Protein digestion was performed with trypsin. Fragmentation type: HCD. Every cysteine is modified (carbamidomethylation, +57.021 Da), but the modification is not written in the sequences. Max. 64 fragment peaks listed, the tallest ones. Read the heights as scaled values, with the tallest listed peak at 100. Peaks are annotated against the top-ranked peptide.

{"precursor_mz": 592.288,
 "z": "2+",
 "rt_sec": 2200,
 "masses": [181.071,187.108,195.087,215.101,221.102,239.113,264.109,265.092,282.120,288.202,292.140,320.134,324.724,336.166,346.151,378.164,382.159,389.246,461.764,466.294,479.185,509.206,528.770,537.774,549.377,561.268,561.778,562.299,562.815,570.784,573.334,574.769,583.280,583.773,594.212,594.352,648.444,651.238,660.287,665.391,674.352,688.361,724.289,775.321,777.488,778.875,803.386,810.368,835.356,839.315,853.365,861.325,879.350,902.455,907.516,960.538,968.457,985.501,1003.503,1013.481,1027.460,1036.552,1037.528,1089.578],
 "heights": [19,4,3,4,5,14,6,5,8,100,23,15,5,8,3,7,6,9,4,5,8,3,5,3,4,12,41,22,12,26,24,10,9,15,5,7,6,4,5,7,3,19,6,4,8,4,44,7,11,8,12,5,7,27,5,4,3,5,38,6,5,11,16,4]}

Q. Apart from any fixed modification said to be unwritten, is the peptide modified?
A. Yes, the following: carbamylation on the N-terminus.

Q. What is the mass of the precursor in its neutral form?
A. Neutral mass: 1182.561 Da; formula: (m/z − 1.00728) × 2.

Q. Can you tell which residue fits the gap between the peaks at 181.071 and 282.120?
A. For a gap of 101.049, the match is threonine (T), with residue mass 101.048.

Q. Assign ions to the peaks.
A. 288.202 y2 +IR; 573.334 y5 +GLD; 688.361 y6 +D; 803.386 y7 +D; 902.455 y8 +V; 1003.503 y9 +T; 181.071 b1 +(+43.01)-H; 282.120 b2 +T; 985.501 y9-H2O; 264.109 b2-H2O; 583.280 prec-H2O^2; 583.773 prec-NH3^2; 187.108 VD-CO internal; 215.101 VD internal

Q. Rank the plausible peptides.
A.
1. (+43.01)-HTVDDGLDIR, almost certain, 99%

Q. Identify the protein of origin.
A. Cullin-associated NEDD8-dissociated protein 1 (CAND1, Q86VP6), residues 1073 to 1082.

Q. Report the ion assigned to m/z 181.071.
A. m/z 181.071 = b1; the first residue (H), charge 1+.

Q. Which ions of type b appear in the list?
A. b1 and b2.

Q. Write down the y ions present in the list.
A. y2, y5, y6, y7, y8 and y9.